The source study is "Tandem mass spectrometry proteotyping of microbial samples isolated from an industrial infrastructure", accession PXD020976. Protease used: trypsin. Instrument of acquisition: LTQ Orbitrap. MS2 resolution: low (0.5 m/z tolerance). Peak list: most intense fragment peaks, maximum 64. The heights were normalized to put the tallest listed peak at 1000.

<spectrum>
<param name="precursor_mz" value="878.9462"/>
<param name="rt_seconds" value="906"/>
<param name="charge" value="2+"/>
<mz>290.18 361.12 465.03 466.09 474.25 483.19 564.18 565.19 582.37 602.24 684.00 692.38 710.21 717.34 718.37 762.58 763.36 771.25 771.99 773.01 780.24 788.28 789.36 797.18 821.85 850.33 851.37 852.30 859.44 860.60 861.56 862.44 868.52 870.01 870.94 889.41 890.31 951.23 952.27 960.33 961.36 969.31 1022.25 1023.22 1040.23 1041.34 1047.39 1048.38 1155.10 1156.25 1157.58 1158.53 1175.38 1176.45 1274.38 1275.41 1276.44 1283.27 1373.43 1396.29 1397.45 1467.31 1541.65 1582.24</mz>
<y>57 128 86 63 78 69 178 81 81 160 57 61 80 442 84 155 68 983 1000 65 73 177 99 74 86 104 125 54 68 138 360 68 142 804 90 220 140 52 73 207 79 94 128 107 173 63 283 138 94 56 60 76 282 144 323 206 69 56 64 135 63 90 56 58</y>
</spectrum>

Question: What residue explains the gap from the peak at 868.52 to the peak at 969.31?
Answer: Difference 100.79, in line with threonine (T) (residue mass 101.05).

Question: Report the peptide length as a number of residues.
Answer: Residues: 17.

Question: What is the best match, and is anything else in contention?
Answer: {"NTPAVVQSATADQLADR": 0.99}

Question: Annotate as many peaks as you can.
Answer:
290.18	y2
361.12	y3
474.25	y4
602.24	y5
717.34	y6
788.28	y7
889.41	y8
960.33	y9
1047.39	y10
1175.38	y11
1274.38	y12
1373.43	y13
1541.65	y15
771.25	y15²⁺
821.85	y16²⁺
483.19	b5
582.37	b6
710.21	b7
797.18	b8
868.52	b9
969.31	b10
1040.23	b11
1283.27	b13
1157.58	y11-H2O
1158.53	y11-NH3
465.03	b5-H2O
564.18	b6-H2O
692.38	b7-H2O
780.24	b8-NH3
850.33	b9-H2O
851.37	b9-NH3
951.23	b10-H2O
952.27	b10-NH3
870.01	p-H2O²⁺
718.37	y6 M+1
789.36	y7 M+1
852.30	b9-NH3 M+1
890.31	y8 M+1
961.36	y9 M+1
1041.34	b11 M+1
1048.38	y10 M+1
1176.45	y11 M+1
1275.41	y12 M+1

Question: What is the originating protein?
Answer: Vitamin B12 transporter BtuB (btuB_1, A0ABN9HVH6, Ralstonia pickettii), residues 66 to 82.

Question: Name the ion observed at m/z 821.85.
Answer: What appears at m/z 821.85 is y16²⁺, namely the last 16 residues (TPAVVQSATADQLADR), charge 2+.

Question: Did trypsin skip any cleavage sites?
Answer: Missed sites: 0.